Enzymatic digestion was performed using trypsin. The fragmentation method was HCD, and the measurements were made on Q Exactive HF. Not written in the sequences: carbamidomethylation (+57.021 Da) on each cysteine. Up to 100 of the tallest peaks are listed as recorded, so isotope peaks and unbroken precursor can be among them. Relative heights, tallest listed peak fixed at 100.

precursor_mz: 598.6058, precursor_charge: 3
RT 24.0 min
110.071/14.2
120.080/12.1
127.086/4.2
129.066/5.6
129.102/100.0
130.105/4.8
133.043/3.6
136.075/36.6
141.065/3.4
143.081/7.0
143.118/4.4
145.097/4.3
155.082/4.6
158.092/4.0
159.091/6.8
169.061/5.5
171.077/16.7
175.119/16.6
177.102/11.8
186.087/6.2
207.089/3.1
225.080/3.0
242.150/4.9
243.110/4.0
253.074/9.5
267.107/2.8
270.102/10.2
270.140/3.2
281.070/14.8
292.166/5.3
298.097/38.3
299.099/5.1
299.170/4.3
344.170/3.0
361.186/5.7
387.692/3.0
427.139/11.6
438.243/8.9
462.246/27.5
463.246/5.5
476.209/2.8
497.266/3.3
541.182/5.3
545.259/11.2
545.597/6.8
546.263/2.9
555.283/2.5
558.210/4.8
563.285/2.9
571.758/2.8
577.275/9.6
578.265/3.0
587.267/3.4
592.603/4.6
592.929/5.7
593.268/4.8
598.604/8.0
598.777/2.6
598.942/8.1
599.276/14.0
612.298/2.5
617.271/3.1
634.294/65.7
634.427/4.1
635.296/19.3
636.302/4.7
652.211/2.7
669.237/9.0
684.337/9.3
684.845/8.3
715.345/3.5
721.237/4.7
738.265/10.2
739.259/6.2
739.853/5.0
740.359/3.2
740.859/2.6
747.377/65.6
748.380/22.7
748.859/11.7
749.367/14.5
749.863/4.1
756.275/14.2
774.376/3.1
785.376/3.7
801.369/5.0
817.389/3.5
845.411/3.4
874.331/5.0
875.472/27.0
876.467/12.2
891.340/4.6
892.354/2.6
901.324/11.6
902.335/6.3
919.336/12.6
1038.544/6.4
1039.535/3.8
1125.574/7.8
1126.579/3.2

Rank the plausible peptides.
CHEGGQSYKIGDTWR, very high

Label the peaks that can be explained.
y1 = 175.119; y3 = 462.246; y4 = 577.275; y5 = 634.294; y6 = 747.377; y7 = 875.472; y7 2+ = 438.243; y8 = 1038.544; y9 = 1125.574; y9 2+ = 563.285; y12 2+ = 684.337; y13 2+ = 748.859; y14 2+ = 817.389; y14 3+ = 545.259; b2 = 298.097; b3 = 427.139; b5 = 541.182; b6 = 669.237; b7 = 756.275; b8 = 919.336; y1-NH3 = 158.092; y2-NH3 = 344.170; y5-NH3 = 617.271; y13-H2O 2+ = 739.853; b6-NH3 = 652.211; b7-H2O = 738.265; b8-H2O = 901.324; b10-H2O 2+ = 571.758; a1 = 133.043; a2 = 270.102; a8 = 891.340; parent-H2O 3+ = 592.603; parent-NH3 3+ = 592.929; parent 3+ = 598.604; int GQ = 186.087; int GGQ = 243.110; int HE = 267.107; int YK = 292.166; imm(H) = 110.071; imm(Y) = 136.075; imm(W) = 159.091; b2 isotope = 299.099; y3 isotope = 463.246; y14 3+ isotope = 545.597; parent-NH3 3+ isotope = 593.268; parent 3+ isotope = 598.942; parent 3+ 2nd isotope = 599.276; y5 isotope = 635.296; y5 2nd isotope = 636.302; y12 2+ isotope = 684.845; y13-H2O 2+ isotope = 740.359; y13-H2O 2+ 2nd isotope = 740.859; y6 isotope = 748.380; y13 2+ isotope = 749.367; y13 2+ 2nd isotope = 749.863; y7 isotope = 876.467; b8-H2O isotope = 902.335; y9 isotope = 1126.579